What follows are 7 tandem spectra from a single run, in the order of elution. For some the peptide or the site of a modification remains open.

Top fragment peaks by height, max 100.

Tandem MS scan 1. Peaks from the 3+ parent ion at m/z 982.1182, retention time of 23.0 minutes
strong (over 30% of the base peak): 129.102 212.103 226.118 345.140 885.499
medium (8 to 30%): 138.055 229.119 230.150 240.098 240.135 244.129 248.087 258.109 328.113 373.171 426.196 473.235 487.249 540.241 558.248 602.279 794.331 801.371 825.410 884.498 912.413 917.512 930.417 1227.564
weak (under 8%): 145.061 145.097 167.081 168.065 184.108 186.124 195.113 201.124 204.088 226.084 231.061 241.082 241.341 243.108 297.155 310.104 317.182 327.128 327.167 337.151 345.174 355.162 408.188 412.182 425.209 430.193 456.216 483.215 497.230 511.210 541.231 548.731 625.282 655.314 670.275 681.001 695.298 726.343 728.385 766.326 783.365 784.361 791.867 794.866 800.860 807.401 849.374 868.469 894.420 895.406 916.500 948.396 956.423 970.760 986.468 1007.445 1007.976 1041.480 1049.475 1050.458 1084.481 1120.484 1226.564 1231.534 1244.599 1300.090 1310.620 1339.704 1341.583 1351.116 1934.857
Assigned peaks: 345.140 is y3; 226.118 is b3-H2O; 212.103 is int PN; 473.235 is y4; 248.087 is y2; 328.113 is y3-NH3; 801.371 is b8; 930.417 is b9; 373.171 is b4; 258.109 is int EQ; 229.119 is int VE; 912.413 is b9-H2O; 602.279 is y5; 240.098 is int EQ-H2O; 426.196 is int EPQA; 487.249 is int ETKQ; 244.129 is b3; 558.248 is b6; 1227.564 is b12 isotope; 540.241 is b6-H2O; 230.150 is int TK; 541.231 is b6-NH3; 243.108 is int QN; 345.174 is a4; 355.162 is b4-H2O; 297.155 is int PQA; 231.061 is y2-NH3; 784.361 is b8-H2O isotope; 483.215 is b5-H2O; 184.108 is int PN-CO; 1341.583 is y23-NH3++; 1226.564 is b12; 783.365 is b8-H2O; 186.124 is int GK; 145.061 is b2; 1120.484 is y19-NH3++; 430.193 is y7++; 327.128 is y3-H2O; 201.124 is int VE-CO
Top hit: GSVEQGKDEPQAETKQEQNQEEKPND via the M+2 peak [fair, 75%] / GSVEQGKDEPQAETKQEQN[Deamidated]QEEKPND via the M+1 peak [speculative, 10%] / GSVEQGKDEPQAETKQ[Deamidated]EQNQEEKPND via the M+1 peak [speculative, 5%]

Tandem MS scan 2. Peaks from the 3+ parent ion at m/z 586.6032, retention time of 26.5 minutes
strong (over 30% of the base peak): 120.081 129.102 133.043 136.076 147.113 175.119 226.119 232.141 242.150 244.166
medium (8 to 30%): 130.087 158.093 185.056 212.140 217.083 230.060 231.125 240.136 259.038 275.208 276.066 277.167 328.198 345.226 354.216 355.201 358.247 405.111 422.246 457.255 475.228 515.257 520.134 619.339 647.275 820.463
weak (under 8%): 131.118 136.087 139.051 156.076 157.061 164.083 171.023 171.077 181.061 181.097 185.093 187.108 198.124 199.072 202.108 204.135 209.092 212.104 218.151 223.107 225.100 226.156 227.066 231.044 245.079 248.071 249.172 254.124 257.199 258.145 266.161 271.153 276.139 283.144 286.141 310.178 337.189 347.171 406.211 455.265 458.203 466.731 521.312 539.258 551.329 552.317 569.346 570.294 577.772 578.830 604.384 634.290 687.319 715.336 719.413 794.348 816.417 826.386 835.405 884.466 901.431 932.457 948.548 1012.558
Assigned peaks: 129.102 is y1-H2O; 120.081 is imm(F); 147.113 is y1; 133.043 is a1; 130.087 is y1-NH3; 276.066 is b2; 520.134 is b4; 275.208 is y2; 422.246 is y3; 619.339 is y10++; 820.463 is y7-CH4SO; 354.216 is int PQK; 405.111 is b3; 358.247 is y3-CH4SO; 884.466 is y7; 570.294 is int PQKTD; 248.071 is a2; 604.384 is y5-CH4SO; 719.413 is y6-CH4SO; 257.199 is y2-H2O; 1012.558 is y8; 521.312 is y4; 455.265 is int PQKT
Top hit: C[Carbamidomethyl]DEDPQKTDFVM[Oxidation]KK via the M+1 peak [firm, 99%]
Chemical formula: C73H117N19O27S2
Residues whose order the peaks leave open: C1-D2, P5-Q6, T8-F10

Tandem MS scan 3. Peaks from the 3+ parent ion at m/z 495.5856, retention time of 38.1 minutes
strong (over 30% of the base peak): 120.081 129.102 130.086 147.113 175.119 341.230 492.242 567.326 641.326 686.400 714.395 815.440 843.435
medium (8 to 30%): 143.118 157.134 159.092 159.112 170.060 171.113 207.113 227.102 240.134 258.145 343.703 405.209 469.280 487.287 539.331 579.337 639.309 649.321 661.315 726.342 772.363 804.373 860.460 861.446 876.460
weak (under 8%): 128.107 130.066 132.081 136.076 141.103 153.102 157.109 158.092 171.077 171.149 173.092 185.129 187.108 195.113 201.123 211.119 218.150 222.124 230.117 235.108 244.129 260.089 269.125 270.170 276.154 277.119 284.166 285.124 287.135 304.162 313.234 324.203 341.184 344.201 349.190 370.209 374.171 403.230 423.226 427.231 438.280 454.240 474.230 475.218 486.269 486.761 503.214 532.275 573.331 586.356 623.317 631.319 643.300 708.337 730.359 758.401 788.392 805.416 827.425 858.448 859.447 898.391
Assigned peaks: 120.081 is imm(F); 492.242 is y4; 175.119 is y1; 258.145 is int AVS; 405.209 is y3; 639.309 is y5; 240.134 is int AVS-H2O; 726.342 is y6; 469.280 is b5-H2O; 487.287 is b5; 423.226 is b9++; 304.162 is y2; 898.391 is y8; 287.135 is y2-NH3; 158.092 is y1-NH3; 244.129 is int SVG; 586.356 is b6; 474.230 is y4-H2O; 758.401 is b8; 475.218 is y4-NH3; 827.425 is b9-H2O; 260.089 is int GDS; 708.337 is y6-H2O; 157.109 is y1-H2O
Top hit: KTAVSVGDSFSTER via the M+1 peak [firm, 99%]
Chemical formula: C62H102N18O24
Residues whose order the peaks leave open: K1-S5, G7-D8

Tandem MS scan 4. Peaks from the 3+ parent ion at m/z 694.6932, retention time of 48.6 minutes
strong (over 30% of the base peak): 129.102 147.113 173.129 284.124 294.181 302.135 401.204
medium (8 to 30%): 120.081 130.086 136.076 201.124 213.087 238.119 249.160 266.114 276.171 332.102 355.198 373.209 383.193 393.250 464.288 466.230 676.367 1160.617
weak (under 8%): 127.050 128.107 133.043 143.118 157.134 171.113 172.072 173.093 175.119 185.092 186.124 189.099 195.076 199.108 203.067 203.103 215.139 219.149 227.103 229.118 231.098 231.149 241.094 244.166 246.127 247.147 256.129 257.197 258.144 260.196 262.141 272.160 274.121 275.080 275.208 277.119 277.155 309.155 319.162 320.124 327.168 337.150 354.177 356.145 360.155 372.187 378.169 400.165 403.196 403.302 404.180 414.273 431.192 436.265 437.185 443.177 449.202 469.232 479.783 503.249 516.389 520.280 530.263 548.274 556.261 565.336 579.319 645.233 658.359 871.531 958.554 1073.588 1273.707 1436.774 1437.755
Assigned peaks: 173.129 is a2; 129.102 is y1-H2O; 147.113 is y1; 136.076 is imm(Y); 201.124 is b2; 130.086 is y1-NH3; 332.102 is int GNC[Carbamidomethyl]; 1160.617 is y10; 133.043 is imm(C(cam)); 356.145 is int PEE; 958.554 is y8; 257.197 is y2-H2O; 354.177 is b4-H2O; 403.302 is y3; 1436.774 is y12; 871.531 is y7; 1273.707 is y11; 275.208 is y2; 516.389 is y4; 469.232 is int PEEI; 258.144 is b3; 1073.588 is y9; 443.177 is int SPEE; 479.783 is y8++; 436.265 is y7++; 437.185 is int C[Carbamidomethyl]IY; 372.187 is b4
Top hit: SLGNC[Carbamidomethyl]IYISDSPEEIKKK via the M+1 peak [firm, 99%]
Chemical formula: C90H149N23O31S
Residues whose order the peaks leave open: S1-L2, C5-I6, P12-E14

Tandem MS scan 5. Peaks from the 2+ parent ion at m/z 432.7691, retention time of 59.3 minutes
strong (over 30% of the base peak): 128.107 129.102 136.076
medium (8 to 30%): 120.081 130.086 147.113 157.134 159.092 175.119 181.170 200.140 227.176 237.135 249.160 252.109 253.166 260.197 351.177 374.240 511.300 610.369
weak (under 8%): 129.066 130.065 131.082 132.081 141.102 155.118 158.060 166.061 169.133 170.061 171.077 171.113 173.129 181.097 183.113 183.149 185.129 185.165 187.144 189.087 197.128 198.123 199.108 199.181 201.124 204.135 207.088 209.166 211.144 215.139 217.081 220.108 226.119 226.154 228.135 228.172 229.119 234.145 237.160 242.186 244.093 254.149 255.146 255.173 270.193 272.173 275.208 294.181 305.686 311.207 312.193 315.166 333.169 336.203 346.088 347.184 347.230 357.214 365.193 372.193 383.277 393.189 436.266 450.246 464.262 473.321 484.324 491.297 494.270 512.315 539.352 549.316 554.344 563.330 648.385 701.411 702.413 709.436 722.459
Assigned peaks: 128.107 is a1; 129.102 is y1-H2O; 227.176 is a2; 147.113 is y1; 351.177 is int VHN; 130.086 is y1-NH3; 374.240 is y3; 511.300 is y4; 610.369 is y5; 260.197 is y2; 365.193 is int HNI; 464.262 is int VHNI; 450.246 is int VVHN; 357.214 is y3-NH3; 336.203 is int VVH; 255.173 is b2; 709.436 is y6; 242.186 is y2-H2O; 494.270 is y4-NH3; 237.160 is b2-H2O; 491.297 is b4; 305.686 is y5++
Top hit: [Acetyl]-LVVHNIK [good, 90%]
Chemical formula: C40H69N11O10
Residues whose order the peaks leave open: none

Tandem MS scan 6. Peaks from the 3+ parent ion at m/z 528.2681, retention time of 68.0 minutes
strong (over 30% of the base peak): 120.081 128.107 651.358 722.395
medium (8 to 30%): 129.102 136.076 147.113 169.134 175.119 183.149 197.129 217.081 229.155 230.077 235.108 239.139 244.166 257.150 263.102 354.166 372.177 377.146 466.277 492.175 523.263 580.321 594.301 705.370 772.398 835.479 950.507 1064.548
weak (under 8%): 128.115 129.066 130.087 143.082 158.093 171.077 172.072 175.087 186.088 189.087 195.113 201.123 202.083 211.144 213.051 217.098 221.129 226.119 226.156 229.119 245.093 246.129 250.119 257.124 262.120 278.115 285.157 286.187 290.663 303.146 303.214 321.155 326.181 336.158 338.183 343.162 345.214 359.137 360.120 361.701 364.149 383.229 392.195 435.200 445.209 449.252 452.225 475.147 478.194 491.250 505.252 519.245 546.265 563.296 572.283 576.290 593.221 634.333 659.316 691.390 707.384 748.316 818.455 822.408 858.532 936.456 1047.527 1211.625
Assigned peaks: 128.107 is a1; 722.395 is y6; 120.081 is imm(F); 651.358 is y5; 235.108 is int DF-CO; 372.177 is b3; 580.321 is y4; 835.479 is y7; 239.139 is b2-H2O; 354.166 is b3-H2O; 229.155 is a2; 377.146 is int DFN; 129.102 is y1-H2O; 257.150 is b2; 136.076 is imm(Y); 492.175 is int DFND; 263.102 is int DF; 705.370 is y6-NH3; 466.277 is y3; 217.081 is int TD; 950.507 is y8; 1064.548 is y9; 230.077 is int ND; 147.113 is y1; 634.333 is y5-NH3; 563.296 is y4-NH3; 201.123 is int DL-CO; 748.316 is b6; 286.187 is y2-NH3; 262.120 is int FN; 449.252 is y3-NH3; 257.124 is int AAN; 326.181 is y5++; 519.245 is b4; 143.082 is int AA; 130.087 is y1-NH3; 491.250 is a4; 189.087 is int TD-CO; 505.252 is int ANYR; 250.119 is int NY-CO; 343.162 is int NDL; 1047.527 is y9-NH3; 186.088 is int AN; 818.455 is y7-NH3; 361.701 is y6++; 158.093 is int AN-CO; 229.119 is int DL; 303.214 is y2; 364.149 is int TDF; 202.083 is int ND-CO; 290.663 is y4++; 278.115 is int NY; 478.194 is int TDFN; 1211.625 is y10
Top hit: [Acetyl]-ITDFNDLAANYRK [good, 90%]
Chemical formula: C70H107N19O23
Residues whose order the peaks leave open: I1-T2

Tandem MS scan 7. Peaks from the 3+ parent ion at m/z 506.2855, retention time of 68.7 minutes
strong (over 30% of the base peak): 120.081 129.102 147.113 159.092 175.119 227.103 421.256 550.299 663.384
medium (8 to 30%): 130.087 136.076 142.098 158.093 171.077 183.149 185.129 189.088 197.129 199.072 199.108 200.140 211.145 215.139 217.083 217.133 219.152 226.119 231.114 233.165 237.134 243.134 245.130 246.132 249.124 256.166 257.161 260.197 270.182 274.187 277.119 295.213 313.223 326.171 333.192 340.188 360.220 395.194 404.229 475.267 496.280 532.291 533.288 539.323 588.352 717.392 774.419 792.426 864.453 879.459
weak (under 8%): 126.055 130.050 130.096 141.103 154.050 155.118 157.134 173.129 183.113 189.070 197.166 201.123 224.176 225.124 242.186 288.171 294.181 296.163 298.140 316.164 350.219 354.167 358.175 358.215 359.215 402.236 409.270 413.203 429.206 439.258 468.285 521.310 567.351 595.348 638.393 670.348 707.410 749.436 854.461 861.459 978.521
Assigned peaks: 550.299 is y4; 120.081 is imm(F); 175.119 is y1; 421.256 is y3; 663.384 is y5; 227.103 is int PE; 879.459 is y7; 404.229 is y3-NH3; 326.171 is int PEV; 313.223 is b3; 475.267 is b9-H2O++; 200.140 is b2; 792.426 is y6; 243.134 is int EL; 257.161 is y2-NH3; 217.083 is int SE; 274.187 is y2; 215.139 is int EL-CO; 199.108 is int PE-CO; 532.291 is y4-H2O; 211.145 is int LP; 158.093 is y1-NH3; 189.088 is int SE-CO; 183.149 is int LP-CO; 340.188 is int LPE; 539.323 is b5; 295.213 is b3-H2O; 249.124 is int EF-CO; 197.129 is b4-NH3++; 774.419 is y6-H2O; 277.119 is int EF; 199.072 is int SE-H2O; 413.203 is int PEVS; 638.393 is b6; 978.521 is y8; 707.410 is b7-H2O; 225.124 is int EL-H2O; 521.310 is b5-H2O; 854.461 is b8; 242.186 is int KL; 439.258 is int LPEV; 468.285 is int KLPE; 183.113 is b2-NH3
Top hit: AKLPEVSELEFVR [firm, 99%]
Chemical formula: C69H113N17O21
Residues whose order the peaks leave open: A1-K2, P4-E5

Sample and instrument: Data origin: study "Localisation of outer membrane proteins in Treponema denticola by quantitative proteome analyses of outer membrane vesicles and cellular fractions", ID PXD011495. Source species: Treponema denticola ATCC 35405. Label-free proteomics of Treponema denticola outer membrane vesicles and cellular fractions to localise outer membrane proteins and lipoproteins. Whole cell samples are compared with other fractions across replicates. Conditions of this sample: strain: ATCC 35405. Enzyme: trypsin. Fragmentation was carried out by HCD, with Q Exactive as the instrument.